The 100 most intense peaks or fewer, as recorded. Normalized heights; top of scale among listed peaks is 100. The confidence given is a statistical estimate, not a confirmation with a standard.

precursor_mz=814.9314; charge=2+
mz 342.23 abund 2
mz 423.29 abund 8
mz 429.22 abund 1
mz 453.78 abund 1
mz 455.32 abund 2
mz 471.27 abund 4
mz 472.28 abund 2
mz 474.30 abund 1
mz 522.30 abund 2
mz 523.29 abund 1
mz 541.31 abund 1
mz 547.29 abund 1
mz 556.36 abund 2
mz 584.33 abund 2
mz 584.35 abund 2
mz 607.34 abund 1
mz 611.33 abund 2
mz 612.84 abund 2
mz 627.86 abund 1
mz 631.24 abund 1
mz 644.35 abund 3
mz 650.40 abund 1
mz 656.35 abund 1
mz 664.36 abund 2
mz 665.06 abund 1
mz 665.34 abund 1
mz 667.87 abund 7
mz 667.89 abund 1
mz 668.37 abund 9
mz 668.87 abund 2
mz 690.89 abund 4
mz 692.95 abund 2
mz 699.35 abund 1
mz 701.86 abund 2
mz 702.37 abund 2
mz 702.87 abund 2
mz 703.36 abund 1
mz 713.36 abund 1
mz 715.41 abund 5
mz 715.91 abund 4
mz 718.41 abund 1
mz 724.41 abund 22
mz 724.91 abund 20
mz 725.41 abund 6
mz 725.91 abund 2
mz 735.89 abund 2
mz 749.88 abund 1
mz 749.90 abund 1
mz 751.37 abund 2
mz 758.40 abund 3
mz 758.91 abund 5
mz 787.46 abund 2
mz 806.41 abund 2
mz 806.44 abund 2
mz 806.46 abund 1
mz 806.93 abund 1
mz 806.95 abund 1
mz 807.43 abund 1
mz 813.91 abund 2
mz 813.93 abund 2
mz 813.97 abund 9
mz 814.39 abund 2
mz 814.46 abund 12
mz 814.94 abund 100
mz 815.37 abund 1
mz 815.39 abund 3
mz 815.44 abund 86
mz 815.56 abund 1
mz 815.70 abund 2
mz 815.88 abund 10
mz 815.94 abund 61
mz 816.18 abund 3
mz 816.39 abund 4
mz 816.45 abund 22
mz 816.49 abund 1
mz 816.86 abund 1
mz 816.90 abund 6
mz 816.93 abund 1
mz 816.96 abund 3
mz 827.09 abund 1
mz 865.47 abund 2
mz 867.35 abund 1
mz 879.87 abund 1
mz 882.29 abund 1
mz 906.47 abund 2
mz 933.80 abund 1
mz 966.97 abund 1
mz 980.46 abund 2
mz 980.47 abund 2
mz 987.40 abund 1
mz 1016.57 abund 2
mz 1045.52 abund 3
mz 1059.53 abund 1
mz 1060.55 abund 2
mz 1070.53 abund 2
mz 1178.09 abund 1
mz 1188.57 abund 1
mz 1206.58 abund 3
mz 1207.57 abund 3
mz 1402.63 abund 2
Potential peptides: {"ILDEIEEHNIKIY": 0.99}
Mods: none
Formula: C74H117N17O24
Calculated monoisotopic mass: 1627.8457 Da
Backbone bonds with an ion: 11 of 12
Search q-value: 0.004
Source protein: Septin-2 (SEPTIN2, Q15019)
Marked peaks:
423.29: y3
650.40: y5
787.46: y6
1045.52: y8
644.35: y10²⁺
1402.63: y11
701.86: y11²⁺
758.40: y12²⁺
342.23: b3
471.27: b4
584.33: b5
713.36: b6
1206.58: b10
667.87: b11²⁺
724.41: b12²⁺
1188.57: b10-H2O
556.36: a5
472.28: b4 M+1
1207.57: b10 M+1

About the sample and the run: Source organism: Homo sapiens. Retina homogenised, reduced/alkylated, in-solution digestion with trypsin, chymotrypsin or LysC+AspN; Evosep One C18 (30 samples/day), timsTOF Pro 2, positive mode dda-PASEF. Sample details: material: neural retina; clinical group: healthy (no visual impairment). Proteolysis was carried out with chymotrypsin. The mass spectrometer was timsTOF Pro 2. Fragment tolerance: 0.5 m/z.